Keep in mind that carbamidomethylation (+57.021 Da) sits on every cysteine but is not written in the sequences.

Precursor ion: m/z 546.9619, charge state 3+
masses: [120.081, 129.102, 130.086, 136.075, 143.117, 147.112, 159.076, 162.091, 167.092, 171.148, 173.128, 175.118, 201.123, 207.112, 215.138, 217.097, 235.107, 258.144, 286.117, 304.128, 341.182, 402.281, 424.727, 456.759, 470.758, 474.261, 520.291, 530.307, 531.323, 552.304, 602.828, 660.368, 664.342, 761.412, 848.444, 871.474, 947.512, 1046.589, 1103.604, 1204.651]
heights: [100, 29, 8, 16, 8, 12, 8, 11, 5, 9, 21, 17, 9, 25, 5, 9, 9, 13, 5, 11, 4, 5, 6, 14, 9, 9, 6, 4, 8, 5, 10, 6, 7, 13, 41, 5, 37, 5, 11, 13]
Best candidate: FSSITGVVSTEEKVR (confident, 99%)
Cleavages seen: 11 of 14 | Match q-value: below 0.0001 | Organism: Phaeodactylum tricornutum | Neutral mass: 1637.864 Da | Stretches of unproven order: F1-S2, S3-I4, K13-V14
Explained peaks: 120.08 (imm. F) | 159.08 (internal TG) | 173.13 (internal SI-CO) | 175.12 (y1) | 201.12 (internal SI) | 207.11 (a2) | 215.14 (internal IT) | 217.10 (b2-H2O) | 235.11 (b2) | 258.14 (internal EK) | 304.13 (b3-H2O) | 402.28 (y3) | 424.73 (y7^2+) | 474.26 (y8^2+) | 531.32 (y4) | 552.30 (y10^2+) | 602.83 (y11^2+) | 660.37 (y5) | 761.41 (y6) | 848.44 (y7) | 947.51 (y8) | 1046.59 (y9) | 1103.60 (y10) | 1204.65 (y11)

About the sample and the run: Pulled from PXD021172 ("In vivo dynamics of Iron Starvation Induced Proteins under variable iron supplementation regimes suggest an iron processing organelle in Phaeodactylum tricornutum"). The sample was taken from Phaeodactylum tricornutum. Sample conditions: material: cells. Enzymatic digestion was performed using trypsin. Mass spectrometer used: Q Exactive Plus.